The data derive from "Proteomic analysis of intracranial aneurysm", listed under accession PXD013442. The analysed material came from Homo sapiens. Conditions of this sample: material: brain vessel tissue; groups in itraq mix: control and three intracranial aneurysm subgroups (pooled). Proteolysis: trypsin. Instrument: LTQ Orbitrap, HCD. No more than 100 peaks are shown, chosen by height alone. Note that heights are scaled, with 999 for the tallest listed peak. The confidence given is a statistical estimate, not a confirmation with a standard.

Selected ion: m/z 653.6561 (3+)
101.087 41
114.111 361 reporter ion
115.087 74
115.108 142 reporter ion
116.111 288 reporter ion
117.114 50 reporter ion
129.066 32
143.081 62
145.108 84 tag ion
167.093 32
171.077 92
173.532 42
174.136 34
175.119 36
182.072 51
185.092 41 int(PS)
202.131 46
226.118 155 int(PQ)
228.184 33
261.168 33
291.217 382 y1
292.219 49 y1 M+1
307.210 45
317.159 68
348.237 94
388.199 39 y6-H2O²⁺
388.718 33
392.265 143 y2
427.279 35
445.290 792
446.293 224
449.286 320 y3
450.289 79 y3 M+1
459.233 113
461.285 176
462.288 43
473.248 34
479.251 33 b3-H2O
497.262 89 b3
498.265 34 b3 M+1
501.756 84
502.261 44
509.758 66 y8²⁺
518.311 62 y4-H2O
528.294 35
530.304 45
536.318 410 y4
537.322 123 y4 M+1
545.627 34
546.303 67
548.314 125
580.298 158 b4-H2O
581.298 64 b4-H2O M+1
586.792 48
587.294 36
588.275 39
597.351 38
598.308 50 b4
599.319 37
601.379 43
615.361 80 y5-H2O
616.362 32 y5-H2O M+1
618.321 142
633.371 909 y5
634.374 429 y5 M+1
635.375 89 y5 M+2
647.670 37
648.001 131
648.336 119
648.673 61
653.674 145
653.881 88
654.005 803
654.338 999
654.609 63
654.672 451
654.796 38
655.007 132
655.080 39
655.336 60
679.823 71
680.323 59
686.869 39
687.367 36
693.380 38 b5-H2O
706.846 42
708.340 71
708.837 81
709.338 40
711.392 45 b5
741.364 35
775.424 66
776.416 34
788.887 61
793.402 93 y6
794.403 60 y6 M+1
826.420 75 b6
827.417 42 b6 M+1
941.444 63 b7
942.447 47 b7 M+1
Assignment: (itraq4)-HSQTIDDPQC(cam)PSGTK(itraq4)
Conf.: 99%
Monoisotopic mass: 1957.9407 Da
Error: +2.9 ppm
Bond coverage: 11 of 14
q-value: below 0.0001
From protein: Collagen alpha-1(IV) chain (COL4A1, P02462)
Location: 1451-1465
Taxon: Homo sapiens
Order not fixed by the main ion series: H1-Q3, P8-Q9